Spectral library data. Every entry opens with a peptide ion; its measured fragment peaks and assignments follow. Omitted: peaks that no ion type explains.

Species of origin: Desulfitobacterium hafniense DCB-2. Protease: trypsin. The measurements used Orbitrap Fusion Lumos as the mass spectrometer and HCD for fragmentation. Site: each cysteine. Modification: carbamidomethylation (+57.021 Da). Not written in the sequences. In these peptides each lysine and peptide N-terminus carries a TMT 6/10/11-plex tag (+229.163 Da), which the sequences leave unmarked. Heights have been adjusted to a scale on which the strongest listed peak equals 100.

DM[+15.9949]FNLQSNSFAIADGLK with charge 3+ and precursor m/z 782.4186
> 120.082:54% immonium F
> 184.073:7% SN-H2O internal
> 202.084:20% SN internal
> 207.114:11% SF-CO internal
> 230.172:55% cleaved tag
> 235.109:9% SF internal
> 242.152:8% LQ internal
> 244.095:6% ADG internal
> 271.106:20% SNS-H2O internal
> 289.116:13% SNS internal
> 345.200:14% b1
> 376.279:92% y1
> 489.364:23% y2
> 492.237:31% b2
> 546.386:100% y3
> 575.307:8% b3-CH4SO
> 611.311:8% a3
> 639.306:17% b3
> 661.413:58% y4
> 689.351:35% b4-CH4SO
> 714.440:6% y5-H2O
> 725.354:8% a4
> 732.451:85% y5
> 753.349:94% b4
> 802.435:26% b5-CH4SO
> 838.440:21% a5
> 845.536:38% y6
> 866.435:70% b5
> 916.573:24% y7
> 930.495:29% b6-CH4SO
> 966.499:9% a6
> 994.493:63% b6
> 1017.527:10% b7-CH4SO
> 1081.527:15% b7
> 1195.570:7% b8
> 1264.592:16% b9-H2O
> 1282.601:6% b9
Assignment confidence: 99%